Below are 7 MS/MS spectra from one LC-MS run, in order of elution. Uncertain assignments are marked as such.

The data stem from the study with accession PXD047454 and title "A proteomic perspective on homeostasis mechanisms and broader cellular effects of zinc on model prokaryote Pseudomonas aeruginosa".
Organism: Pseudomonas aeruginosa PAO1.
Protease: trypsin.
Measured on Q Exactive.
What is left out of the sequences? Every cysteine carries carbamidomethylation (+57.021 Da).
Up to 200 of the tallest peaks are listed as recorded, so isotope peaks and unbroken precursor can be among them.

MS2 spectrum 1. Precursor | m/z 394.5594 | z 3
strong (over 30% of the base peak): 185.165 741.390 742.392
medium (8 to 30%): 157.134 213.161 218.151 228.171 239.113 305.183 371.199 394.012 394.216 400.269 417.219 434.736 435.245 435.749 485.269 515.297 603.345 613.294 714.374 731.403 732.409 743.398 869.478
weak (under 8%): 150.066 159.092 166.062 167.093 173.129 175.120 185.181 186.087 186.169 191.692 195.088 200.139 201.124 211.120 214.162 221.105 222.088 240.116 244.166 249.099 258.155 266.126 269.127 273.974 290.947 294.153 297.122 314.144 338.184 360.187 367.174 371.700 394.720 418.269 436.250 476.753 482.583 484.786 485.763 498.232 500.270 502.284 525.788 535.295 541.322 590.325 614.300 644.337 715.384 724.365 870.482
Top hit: IVTHQGQLSAK [almost certain]
Modifications: none | Monoisotopic mass: 1180.6564 Da | Matched intensity: 33% | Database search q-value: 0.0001 | Residues whose order the peaks leave open: I1-V2, G6-Q7, A10-K11
Marked peaks:
  218.151 y2+
  305.183 y3+
  418.269 y4+
  603.345 y6+
  731.403 y7+
  434.736 y8++
  485.269 y9++
  213.161 b2+
  200.139 y2-H2O+
  201.124 y2-NH3+
  714.374 y7-NH3+
  476.753 y9-NH3++
  525.788 y10-H2O++
  185.165 a2+
  338.184 internal-VTH
  367.174 internal-THQ
  186.169 a2+ M+1
  214.162 b2+ M+1
  715.384 y7-NH3+ M+1
  732.409 y7+ M+1
Probable second peptide in the scan: VLVKPEDRPK (3+, m/z 394.24): y2+ 244.166, y3+ 400.269, y4+ 515.297, y5+ 644.337, y6+ 741.390

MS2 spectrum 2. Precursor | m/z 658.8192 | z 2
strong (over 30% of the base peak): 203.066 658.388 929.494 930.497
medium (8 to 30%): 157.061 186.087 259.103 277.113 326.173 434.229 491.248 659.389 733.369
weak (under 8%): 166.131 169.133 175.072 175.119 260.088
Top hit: SDGQPVEIGGTEK [almost certain]
Modifications: none | Monoisotopic mass: 1315.6256 Da | Matched intensity: 69% | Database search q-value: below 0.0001 | Residues whose order the peaks leave open: S1-D2, P5-V6, E7-I8, G10-K13
Marked peaks:
  434.229 y4+
  491.248 y5+
  733.369 y7+
  929.494 y9+
  203.066 b2+
  260.088 b3+
  175.072 a2+
  186.087 internal-GQ
  326.173 internal-PVE
  930.497 y9+ M+1

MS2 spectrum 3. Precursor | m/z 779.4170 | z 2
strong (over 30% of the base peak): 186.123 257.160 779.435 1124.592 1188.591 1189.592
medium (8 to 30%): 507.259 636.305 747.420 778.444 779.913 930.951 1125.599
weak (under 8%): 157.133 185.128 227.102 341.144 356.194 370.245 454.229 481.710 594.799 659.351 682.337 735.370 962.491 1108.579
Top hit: IAGKPENIVENM(+15.99)VK [highly likely]
Modifications: oxidation on M12 | Monoisotopic mass: 1556.8232 Da | Matched intensity: 62% | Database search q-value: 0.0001 | Residues whose order the peaks leave open: I1-A2, G3-K4, P5-E6, N7-I8, N11-K14
Marked peaks:
  507.259 y4+
  636.305 y5+
  735.370 y6+
  962.491 y8+
  1188.591 y10+
  594.799 y10++
  185.128 b2+
  370.245 b4+
  1124.592 y10-CH4SO+
  157.133 a2+
  747.420 precursor-CH4SO++
  257.160 internal-AGK
  341.144 internal-PEN
  454.229 internal-PENI
  682.337 internal-PENIVE
  1125.599 y10-CH4SO+ M+1
  1189.592 y10+ M+1

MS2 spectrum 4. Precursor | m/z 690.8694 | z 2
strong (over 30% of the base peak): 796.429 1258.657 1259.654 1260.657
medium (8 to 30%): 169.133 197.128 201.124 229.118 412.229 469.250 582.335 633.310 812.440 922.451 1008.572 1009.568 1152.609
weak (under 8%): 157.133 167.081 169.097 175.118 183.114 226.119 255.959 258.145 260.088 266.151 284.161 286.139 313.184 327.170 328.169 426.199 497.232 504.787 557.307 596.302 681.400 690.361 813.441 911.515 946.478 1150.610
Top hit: LDGSPVMVIGHQK [almost certain]
Modifications: none | Monoisotopic mass: 1379.7231 Da | Matched intensity: 31% | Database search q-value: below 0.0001 | Residues whose order the peaks leave open: L1-D2, H11-K13
Marked peaks:
  412.229 y3+
  469.250 y4+
  582.335 y5+
  681.400 y6+
  812.440 y7+
  911.515 y8+
  1008.572 y9+
  504.787 y9++
  1152.609 y11+
  229.118 b2+
  286.139 b3+
  201.124 a2+
  258.145 a3+
  260.088 internal-DGS
  266.151 internal-SPV-H2O
  284.161 internal-SPV
  328.169 internal-PVM
  813.441 y7+ M+1
  1009.568 y9+ M+1

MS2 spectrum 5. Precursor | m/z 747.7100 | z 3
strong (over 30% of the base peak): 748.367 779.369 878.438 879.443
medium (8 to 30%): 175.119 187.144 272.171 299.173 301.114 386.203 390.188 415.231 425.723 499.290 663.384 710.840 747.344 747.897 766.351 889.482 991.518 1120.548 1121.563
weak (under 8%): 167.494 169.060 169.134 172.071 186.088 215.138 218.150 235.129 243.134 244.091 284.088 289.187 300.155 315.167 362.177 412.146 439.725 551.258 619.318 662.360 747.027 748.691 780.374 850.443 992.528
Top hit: (-17.03)-QVFQVHGVDRHEHVVCRR [about even]
Marked peaks:
  175.119 y1+
  779.369 b7+
  390.188 b7++
  878.438 b8+
  439.725 b8++
  850.443 a8+
  780.374 b7+ M+1
  879.443 b8+ M+1

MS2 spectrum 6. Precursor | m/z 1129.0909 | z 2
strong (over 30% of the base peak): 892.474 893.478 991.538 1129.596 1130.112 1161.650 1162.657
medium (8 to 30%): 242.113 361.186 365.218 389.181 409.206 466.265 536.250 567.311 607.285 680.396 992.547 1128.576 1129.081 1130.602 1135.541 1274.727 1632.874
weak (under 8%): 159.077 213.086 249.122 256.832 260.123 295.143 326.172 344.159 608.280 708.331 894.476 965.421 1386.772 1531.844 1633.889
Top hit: TGTFFATEQLGIVPDLTTFAK [almost certain]
Modifications: none | Monoisotopic mass: 2256.1678 Da | Matched intensity: 77% | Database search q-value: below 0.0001 | Residues whose order the peaks leave open: T1-G2, F4-A6, E8-Q9, G11-I12, P14-D15, F19-K21
Marked peaks:
  365.218 y3+
  466.265 y4+
  567.311 y5+
  680.396 y6+
  892.474 y8+
  991.538 y9+
  1161.650 y11+
  1274.727 y12+
  1531.844 y14+
  1632.874 y15+
  159.077 b2+
  260.123 b3+
  242.113 b3-H2O+
  389.181 b4-H2O+
  536.250 b5-H2O+
  607.285 b6-H2O+
  708.331 b7-H2O+
  965.421 b9-H2O+
  1135.541 b11-H2O+
  1129.081 precursor++
  213.086 internal-PD
  249.122 internal-TF
  295.143 internal-FF
  326.172 internal-PDL
  893.478 y8+ M+1
  894.476 y8+ M+2
  992.547 y9+ M+1
  1162.657 y11+ M+1
  1633.889 y15+ M+1

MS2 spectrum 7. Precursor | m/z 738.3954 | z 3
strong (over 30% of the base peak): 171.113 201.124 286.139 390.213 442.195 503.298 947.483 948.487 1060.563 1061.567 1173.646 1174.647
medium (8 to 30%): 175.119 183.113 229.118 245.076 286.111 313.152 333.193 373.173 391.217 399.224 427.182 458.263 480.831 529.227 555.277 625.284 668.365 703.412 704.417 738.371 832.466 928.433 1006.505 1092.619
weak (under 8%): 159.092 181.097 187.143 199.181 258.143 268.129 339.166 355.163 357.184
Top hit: GLDLSPTNELLIDESLIGWK [almost certain]
Modifications: none | Monoisotopic mass: 2212.1627 Da | Matched intensity: 79% | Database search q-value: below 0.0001 | Residues whose order the peaks leave open: G1-L2, S5-L10, S15-L16, W19-K20
Marked peaks:
  333.193 y2+
  390.213 y3+
  503.298 y4+
  703.412 y6+
  832.466 y7+
  947.483 y8+
  1060.563 y9+
  1173.646 y10+
  171.113 b2+
  286.139 b3+
  399.224 b4+
  268.129 b3-H2O+
  258.143 a3+
  183.113 internal-LS-H2O
  201.124 internal-LS
  229.118 internal-LD
  245.076 internal-DE
  313.152 internal-PTN
  442.195 internal-PTNE
  555.277 internal-PTNEL
  668.365 internal-PTNELL
  159.092 imm W
  391.217 y3+ M+1
  948.487 y8+ M+1
  1061.567 y9+ M+1
  1174.647 y10+ M+1